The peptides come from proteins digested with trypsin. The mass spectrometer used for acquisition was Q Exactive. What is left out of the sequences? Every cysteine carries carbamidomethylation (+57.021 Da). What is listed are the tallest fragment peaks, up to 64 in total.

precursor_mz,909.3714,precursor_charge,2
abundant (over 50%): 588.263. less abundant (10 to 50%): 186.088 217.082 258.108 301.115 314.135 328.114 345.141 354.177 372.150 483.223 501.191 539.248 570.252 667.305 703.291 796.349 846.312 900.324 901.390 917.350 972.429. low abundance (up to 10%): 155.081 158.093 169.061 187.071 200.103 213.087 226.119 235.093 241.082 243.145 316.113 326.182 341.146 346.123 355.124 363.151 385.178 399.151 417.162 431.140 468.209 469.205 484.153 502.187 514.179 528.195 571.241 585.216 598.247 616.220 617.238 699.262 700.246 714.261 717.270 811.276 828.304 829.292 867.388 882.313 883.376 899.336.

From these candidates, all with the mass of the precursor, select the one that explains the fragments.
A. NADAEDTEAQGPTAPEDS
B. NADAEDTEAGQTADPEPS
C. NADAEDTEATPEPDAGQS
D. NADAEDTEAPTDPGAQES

Option D, NADAEDTEAPTDPGAQES.

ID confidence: 0.99
Peak annotations: 235.093 y2+, 363.151 y3+, 588.263 y6+, 703.291 y7+, 901.390 y9+, 972.429 y10+, 186.088 b2+, 301.115 b3+, 372.150 b4+, 501.191 b5+, 616.220 b6+, 717.270 b7+, 846.312 b8+, 917.350 b9+, 217.082 y2-H2O+, 345.141 y3-H2O+, 346.123 y3-NH3+, 417.162 y4-NH3+, 570.252 y6-H2O+, 571.241 y6-NH3+, 883.376 y9-H2O+, 169.061 b2-NH3+, 355.124 b4-NH3+, 699.262 b7-H2O+, 700.246 b7-NH3+, 828.304 b8-H2O+, 829.292 b8-NH3+, 899.336 b9-H2O+, 900.324 b9-NH3+, 158.093 a2+, 155.081 int(PG), 187.071 int(AD), 200.103 int(AQ), 213.087 int(DP), 226.119 int(PGA), 258.108 int(QE), 314.135 int(PTD), 316.113 int(DAE), 341.146 int(DPGA), 354.177 int(PGAQ), 431.140 int(DAED), 468.209 int(PTDPG), 483.223 int(PGAQE), 539.248 int(PTDPGA)